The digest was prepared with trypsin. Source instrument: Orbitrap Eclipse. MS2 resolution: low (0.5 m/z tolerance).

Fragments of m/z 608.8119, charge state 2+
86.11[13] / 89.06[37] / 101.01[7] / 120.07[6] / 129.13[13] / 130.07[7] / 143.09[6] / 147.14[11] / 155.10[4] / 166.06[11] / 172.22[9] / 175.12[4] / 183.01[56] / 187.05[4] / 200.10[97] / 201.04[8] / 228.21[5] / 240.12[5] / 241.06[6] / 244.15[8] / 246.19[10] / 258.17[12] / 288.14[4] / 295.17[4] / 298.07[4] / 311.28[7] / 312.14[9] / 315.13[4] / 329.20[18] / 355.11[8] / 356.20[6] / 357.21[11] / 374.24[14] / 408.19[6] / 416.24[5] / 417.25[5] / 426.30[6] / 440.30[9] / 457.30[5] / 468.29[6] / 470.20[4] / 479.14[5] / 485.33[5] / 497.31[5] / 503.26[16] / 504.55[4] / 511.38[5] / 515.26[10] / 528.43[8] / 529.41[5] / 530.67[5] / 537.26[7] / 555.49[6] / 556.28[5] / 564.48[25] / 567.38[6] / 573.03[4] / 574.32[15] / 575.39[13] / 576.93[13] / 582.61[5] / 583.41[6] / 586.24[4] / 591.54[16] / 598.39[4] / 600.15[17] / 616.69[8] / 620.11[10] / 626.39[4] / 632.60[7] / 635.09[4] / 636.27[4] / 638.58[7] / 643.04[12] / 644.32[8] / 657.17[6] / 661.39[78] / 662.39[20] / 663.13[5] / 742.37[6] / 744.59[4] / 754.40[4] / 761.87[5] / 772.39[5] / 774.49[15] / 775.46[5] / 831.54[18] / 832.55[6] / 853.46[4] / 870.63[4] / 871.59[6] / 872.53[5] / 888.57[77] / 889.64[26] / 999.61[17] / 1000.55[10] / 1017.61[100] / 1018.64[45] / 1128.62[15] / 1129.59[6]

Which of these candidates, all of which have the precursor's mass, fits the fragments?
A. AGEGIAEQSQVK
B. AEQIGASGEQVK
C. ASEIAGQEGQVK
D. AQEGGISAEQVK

Option: D; peptide: AQEGGISAEQVK. How many b and y ions match? 7 for A, 10 for B, 7 for C and 16 for D.

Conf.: very strong
Assigned peaks:
ion	m/z
y10+	1017.61
b2+	200.10
y6+	661.39
y9+	888.57
b2-NH3+	183.01
y10+ M+1	1018.64
y9+ M+1	889.64
y11-H2O++	564.48
y6+ M+1	662.39
y8+	831.54
b3+	329.20
y10-H2O+	999.61
p-H2O++	600.15
y4+	503.26
y7+	774.49
y11-NH3+	1128.62
y5+	574.32
y3+	374.24
y1-H2O+	129.13
imm(L/I)	86.11
y1+	147.14
y3-NH3+	357.21
y2+	246.19
b3-NH3+	312.14
a2+	172.22
y6-NH3+	644.32
y11-NH3+ M+1	1129.59
b5-NH3+	426.30
y8+ M+1	832.55
y4-H2O+	485.33
y8++	416.24
y2-H2O+	228.21
y7+ M+1	775.46
b7-NH3+	626.39